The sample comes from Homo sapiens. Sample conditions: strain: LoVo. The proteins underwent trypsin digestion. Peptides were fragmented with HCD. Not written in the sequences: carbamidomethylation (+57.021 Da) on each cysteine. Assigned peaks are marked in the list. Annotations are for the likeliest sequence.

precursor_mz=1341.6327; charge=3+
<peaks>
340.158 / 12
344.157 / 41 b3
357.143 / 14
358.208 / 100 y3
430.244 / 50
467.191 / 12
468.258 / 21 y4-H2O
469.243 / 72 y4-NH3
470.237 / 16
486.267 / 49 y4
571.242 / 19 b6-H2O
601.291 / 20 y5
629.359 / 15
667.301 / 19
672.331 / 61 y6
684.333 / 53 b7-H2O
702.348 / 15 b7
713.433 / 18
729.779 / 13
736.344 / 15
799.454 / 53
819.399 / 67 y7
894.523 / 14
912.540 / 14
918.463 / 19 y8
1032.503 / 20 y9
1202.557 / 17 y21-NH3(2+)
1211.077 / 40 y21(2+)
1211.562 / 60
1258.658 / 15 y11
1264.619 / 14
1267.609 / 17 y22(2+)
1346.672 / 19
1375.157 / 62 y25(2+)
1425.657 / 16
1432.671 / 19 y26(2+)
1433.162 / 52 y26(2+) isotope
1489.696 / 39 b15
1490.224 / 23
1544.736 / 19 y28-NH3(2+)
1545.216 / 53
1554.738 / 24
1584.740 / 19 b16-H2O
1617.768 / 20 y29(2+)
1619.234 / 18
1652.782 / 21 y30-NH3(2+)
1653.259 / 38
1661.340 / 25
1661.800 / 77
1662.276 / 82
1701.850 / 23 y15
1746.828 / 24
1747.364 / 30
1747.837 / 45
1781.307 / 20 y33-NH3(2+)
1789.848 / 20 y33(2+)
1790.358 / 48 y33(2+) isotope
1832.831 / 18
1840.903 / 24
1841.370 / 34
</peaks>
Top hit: SQQTSGLSEQIDGSALSCFSTHQNNSLLNVFADQPNK (prob. 90%)
Chemical formula: C168H264N50O63S; Monoisotopic mass: 4021.8712 Da; Error: +1.3 ppm; Cleavages seen: 17 of 36; Order not shown by the fragments: S1-Q3, S5-L7, E9-I11, G13-A15, S17-H22, Q23-S26, P35-K37